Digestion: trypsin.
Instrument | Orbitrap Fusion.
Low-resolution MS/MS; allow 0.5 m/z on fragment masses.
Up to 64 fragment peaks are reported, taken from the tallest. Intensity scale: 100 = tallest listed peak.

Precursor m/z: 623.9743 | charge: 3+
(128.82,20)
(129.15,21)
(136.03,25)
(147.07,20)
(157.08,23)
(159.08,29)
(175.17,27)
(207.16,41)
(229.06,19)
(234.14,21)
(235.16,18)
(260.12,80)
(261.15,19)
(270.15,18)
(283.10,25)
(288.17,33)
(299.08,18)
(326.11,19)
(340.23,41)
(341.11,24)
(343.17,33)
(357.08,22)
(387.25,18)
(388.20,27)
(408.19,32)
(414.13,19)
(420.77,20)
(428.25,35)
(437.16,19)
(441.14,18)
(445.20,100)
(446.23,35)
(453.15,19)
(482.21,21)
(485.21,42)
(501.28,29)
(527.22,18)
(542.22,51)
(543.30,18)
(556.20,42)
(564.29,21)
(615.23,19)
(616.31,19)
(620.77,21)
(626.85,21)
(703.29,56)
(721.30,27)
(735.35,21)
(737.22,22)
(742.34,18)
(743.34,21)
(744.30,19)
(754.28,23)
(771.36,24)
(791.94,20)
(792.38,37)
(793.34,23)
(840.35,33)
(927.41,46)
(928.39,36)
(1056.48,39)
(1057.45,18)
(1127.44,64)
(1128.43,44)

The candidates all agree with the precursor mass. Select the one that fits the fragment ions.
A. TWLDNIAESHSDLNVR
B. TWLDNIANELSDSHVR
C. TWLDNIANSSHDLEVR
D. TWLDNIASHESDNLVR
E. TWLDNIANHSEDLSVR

The answer is A.

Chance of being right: 99%
What each peak is: 260.12 is a2, 1127.44 is y10, 703.29 is y6, 927.41 is y8, 1128.43 is y10 iso1, 1056.48 is y9, 792.38 is y14++, 288.17 is b2, 840.35 is y7, 501.28 is y4, 159.08 is imm. W, 175.17 is y1, 388.20 is y3, 157.08 is y1-H2O, 564.29 is y10++, 735.35 is y13++, 743.34 is b6, 620.77 is y11++, 420.77 is y7++, 616.31 is y5, 1057.45 is y9 iso1, 742.34 is b13++, 270.15 is b2-H2O